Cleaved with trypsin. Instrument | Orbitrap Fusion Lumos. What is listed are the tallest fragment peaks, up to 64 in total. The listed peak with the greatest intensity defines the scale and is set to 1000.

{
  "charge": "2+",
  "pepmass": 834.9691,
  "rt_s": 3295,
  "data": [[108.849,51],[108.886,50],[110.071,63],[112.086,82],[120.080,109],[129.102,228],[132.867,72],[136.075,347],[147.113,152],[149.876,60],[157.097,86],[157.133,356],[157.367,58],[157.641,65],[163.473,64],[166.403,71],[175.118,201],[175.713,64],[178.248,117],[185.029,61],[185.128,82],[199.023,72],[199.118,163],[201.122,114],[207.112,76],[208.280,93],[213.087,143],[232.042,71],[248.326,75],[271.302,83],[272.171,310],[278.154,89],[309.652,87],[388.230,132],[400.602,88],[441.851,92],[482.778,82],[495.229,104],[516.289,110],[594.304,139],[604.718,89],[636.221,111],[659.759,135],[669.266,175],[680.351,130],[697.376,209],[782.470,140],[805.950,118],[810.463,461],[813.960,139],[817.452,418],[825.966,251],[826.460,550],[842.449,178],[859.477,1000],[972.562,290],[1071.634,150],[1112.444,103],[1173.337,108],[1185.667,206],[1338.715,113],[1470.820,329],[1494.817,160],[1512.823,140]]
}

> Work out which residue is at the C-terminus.
Arginine, i.e. R.

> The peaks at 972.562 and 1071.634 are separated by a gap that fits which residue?
The peaks are 99.072 apart, matching valine (V) with residue mass 99.068.

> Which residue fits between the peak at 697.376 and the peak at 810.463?
For a gap of 113.087, the match is leucine or isoleucine (L/I), with residue mass 113.084.

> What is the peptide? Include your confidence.
[Acetyl]-RVWNVIPFVGAGVGR
Match probability: 85%
Not ruled out: something unlisted (15%)

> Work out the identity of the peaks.
112.09 is imm. R-NH3 | 120.08 is imm. F | 129.10 is int VG-CO | 157.10 is int VG | 175.12 is y1 | 199.12 is b1 | 388.23 is y4 | 516.29 is y6 | 680.35 is b5-NH3 | 697.38 is b5 | 782.47 is a6 | 810.46 is b6 | 825.97 is precursor-H2O++ | 826.46 is precursor-NH3++ | 842.45 is y9-NH3 | 859.48 is y9 | 972.56 is y10 | 1071.63 is y11 | 1185.67 is y12 | 1470.82 is y14 | 1494.82 is b14

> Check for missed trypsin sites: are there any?
After R1; 1 in total.